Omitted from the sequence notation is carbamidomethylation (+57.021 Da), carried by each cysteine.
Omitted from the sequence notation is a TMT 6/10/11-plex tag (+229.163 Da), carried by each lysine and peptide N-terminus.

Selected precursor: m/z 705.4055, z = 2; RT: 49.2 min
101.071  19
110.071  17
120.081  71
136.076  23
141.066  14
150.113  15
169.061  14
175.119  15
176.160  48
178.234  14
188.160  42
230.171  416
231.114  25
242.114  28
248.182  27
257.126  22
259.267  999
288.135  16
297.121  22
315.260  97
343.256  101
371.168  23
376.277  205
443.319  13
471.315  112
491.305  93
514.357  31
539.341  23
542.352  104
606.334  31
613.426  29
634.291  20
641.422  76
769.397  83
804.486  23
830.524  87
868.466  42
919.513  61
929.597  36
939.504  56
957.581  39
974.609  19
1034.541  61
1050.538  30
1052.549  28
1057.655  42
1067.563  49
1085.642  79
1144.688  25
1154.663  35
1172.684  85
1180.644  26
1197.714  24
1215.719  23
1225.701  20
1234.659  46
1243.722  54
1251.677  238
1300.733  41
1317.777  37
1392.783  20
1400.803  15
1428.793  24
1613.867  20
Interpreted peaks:
imm Q: 101.071
imm Y: 136.076
intact tag: 230.171
a1: 315.260
b1: 343.256
y1: 376.277
a2: 443.319
b2: 471.315
y2: 491.305
a3: 514.357
b3: 542.352
y3: 606.334
a4: 613.426
b4: 641.422
y4: 769.397
b5: 804.486
y5: 868.466
b6: 919.513
y6: 939.504
b7: 1034.541
y7-NH3: 1050.538
y7: 1067.563
Matches:
1) IQAVYDDK (confidence 99%)
PTMs: only the fixed ones
Formula: C58[13C]8H106N12[15N]2O19
Calculated monoisotopic mass: 1408.7968 Da
Intensity explained: 41%
Backbone bonds with an ion: 7 of 7
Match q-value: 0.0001
From protein: Probable inactive metalloprotease YmfF (ymfF, O31764)
Observed mass: 1408.796 Da

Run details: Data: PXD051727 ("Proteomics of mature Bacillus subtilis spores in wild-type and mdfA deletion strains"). Sample: Bacillus subtilis PY79. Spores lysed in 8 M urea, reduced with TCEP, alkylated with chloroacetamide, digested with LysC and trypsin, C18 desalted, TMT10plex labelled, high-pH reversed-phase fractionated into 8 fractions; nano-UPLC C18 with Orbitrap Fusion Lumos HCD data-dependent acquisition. The sample: strain: PY79; material: mature spores; extract: high pH reversed-phase peptide fraction; fraction: 3. The protease here was trypsin.